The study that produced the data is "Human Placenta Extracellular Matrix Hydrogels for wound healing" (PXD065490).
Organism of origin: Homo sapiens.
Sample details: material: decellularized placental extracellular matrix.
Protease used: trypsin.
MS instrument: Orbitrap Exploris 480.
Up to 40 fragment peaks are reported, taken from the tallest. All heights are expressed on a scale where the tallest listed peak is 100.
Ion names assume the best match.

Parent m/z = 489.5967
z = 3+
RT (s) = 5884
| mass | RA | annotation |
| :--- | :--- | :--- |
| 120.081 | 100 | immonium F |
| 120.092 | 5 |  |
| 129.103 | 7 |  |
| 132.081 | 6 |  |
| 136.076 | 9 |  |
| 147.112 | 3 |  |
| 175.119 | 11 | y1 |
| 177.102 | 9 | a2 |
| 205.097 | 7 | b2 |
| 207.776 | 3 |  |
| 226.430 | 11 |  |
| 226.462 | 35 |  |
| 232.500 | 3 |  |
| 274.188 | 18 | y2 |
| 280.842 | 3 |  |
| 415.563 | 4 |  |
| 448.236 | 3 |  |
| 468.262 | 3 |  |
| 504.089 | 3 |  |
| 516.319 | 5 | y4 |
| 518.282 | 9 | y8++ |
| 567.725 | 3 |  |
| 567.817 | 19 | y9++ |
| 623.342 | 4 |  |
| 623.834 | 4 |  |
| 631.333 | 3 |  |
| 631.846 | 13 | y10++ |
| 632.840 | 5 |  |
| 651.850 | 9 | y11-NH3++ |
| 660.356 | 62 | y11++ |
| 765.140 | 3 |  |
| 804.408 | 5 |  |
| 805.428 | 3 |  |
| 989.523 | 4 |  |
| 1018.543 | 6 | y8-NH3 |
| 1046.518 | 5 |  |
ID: FGQVTRFDIEVR
ID confidence: 99%
PTMs: none
Molecular formula: C66H103N19O19
Precursor error: +0.3 ppm
Share of listed intensity explained: 66%
Bonds covered: 7 of 11
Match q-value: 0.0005
From protein: Laminin subunit alpha-4 (LAMA4, Q16363)
Protein positions: 1069-1080
Taxon: Homo sapiens
Residues whose order the peaks leave open: T5-D8, I9-E10